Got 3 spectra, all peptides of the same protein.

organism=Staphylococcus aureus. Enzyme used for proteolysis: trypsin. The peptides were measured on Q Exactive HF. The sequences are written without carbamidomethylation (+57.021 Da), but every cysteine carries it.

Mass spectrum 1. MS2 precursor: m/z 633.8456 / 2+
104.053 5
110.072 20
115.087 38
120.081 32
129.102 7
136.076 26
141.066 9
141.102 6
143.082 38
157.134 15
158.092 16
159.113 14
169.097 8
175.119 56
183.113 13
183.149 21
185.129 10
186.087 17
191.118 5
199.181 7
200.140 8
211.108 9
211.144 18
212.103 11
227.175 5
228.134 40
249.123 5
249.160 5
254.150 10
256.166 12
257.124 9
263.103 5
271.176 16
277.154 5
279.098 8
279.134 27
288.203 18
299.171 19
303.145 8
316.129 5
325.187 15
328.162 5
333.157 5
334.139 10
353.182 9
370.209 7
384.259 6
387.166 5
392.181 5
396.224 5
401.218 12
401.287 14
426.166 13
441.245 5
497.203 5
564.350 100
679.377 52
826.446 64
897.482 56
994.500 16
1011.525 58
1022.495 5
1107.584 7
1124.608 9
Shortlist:
#1 AALNAFDYIIR, 99%
Marked peaks: 175.119 = y(1); 288.203 = y(2); 401.287 = y(3); 564.350 = y(4); 679.377 = y(5); 826.446 = y(6); 897.482 = y(7); 1011.525 = y(8); 1124.608 = y(9); 143.082 = b(2); 256.166 = b(3); 370.209 = b(4); 441.245 = b(5); 158.092 = y(1)-NH3; 271.176 = y(2)-NH3; 384.259 = y(3)-NH3; 994.500 = y(8)-NH3; 1107.584 = y(9)-NH3; 353.182 = b(4)-NH3; 115.087 = a(2); 157.134 = internal-AL-CO; 185.129 = internal-AL; 186.087 = internal-NA; 199.181 = internal-II-CO; 200.140 = internal-LN-CO; 227.175 = internal-II; 228.134 = internal-LN; 249.160 = internal-YI-CO; 263.103 = internal-FD; 277.154 = internal-YI; 279.098 = internal-DY; 299.171 = internal-ALN; 333.157 = internal-NAF; 334.139 = internal-AFD; 392.181 = internal-DYI; 426.166 = internal-FDY; 497.203 = internal-AFDY; 120.081 = immonium F; 136.076 = immonium Y

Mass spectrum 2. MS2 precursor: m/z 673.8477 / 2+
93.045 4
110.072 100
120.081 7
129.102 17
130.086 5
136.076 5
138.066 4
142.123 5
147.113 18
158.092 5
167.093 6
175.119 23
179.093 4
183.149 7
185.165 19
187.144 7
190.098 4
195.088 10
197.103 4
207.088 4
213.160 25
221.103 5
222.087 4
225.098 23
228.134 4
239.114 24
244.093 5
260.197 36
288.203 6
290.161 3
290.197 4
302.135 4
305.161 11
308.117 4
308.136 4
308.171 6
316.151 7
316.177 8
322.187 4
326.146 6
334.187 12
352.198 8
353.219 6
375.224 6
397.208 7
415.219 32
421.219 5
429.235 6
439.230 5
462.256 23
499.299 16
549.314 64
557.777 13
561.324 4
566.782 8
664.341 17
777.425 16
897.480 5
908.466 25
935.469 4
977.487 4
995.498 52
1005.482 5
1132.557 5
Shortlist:
#1 ITHSMIDGAVFR, 99%
Marked peaks: 175.119 = y(1); 322.187 = y(2); 549.314 = y(5); 664.341 = y(6); 777.425 = y(7); 908.466 = y(8); 995.498 = y(9); 1132.557 = y(10); 566.782 = y(10)^2+; 352.198 = b(3); 439.230 = b(4); 158.092 = y(1)-NH3; 305.161 = y(2)-NH3; 977.487 = y(9)-H2O; 557.777 = y(10)-H2O^2+; 334.187 = b(3)-H2O; 421.219 = b(4)-H2O; 187.144 = a(2); 197.103 = internal-HS-CO; 207.088 = internal-HS-H2O; 221.103 = internal-TH-H2O; 225.098 = internal-HS; 228.134 = internal-GAV; 239.114 = internal-TH; 244.093 = internal-DGA; 308.136 = internal-THS-H2O; 326.146 = internal-THS; 110.072 = immonium H; 120.081 = immonium F

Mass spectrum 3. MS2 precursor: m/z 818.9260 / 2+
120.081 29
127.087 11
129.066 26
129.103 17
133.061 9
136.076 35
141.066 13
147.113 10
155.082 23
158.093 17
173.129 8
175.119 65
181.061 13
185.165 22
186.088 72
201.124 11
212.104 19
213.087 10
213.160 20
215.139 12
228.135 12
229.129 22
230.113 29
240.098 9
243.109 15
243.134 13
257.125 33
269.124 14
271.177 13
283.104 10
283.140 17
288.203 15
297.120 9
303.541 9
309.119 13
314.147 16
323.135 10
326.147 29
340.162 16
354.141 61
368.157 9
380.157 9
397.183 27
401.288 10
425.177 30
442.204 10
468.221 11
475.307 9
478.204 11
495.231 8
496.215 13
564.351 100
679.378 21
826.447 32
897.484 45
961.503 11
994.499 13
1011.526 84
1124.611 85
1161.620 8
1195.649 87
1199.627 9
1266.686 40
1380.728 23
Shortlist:
#1 GAGANAALNAFDYIIR, 99%
Marked peaks: 175.119 = y(1); 288.203 = y(2); 401.288 = y(3); 564.351 = y(4); 679.378 = y(5); 826.447 = y(6); 897.484 = y(7); 1011.526 = y(8); 1124.611 = y(9); 1195.649 = y(10); 1266.686 = y(11); 1380.728 = y(12); 129.066 = b(2); 186.088 = b(3); 257.125 = b(4); 442.204 = b(6); 271.177 = y(2)-NH3; 994.499 = y(8)-NH3; 354.141 = b(5)-NH3; 425.177 = b(6)-NH3; 495.231 = b(7)-H2O; 496.215 = b(7)-NH3; 158.093 = a(3); 229.129 = a(4); 228.135 = internal-LN; 243.109 = internal-GAN; 314.147 = internal-AGAN; 120.081 = immonium F; 136.076 = immonium Y

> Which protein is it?
Alkyl hydroperoxide reductase subunit F (ahpF, P66012).

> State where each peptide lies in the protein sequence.
ITHSMIDGAVFR (147-158), GAGANAALNAFDYIIR (491-506), AALNAFDYIIR (496-506).

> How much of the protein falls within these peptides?
Of 507 residues, they cover 28 (6%).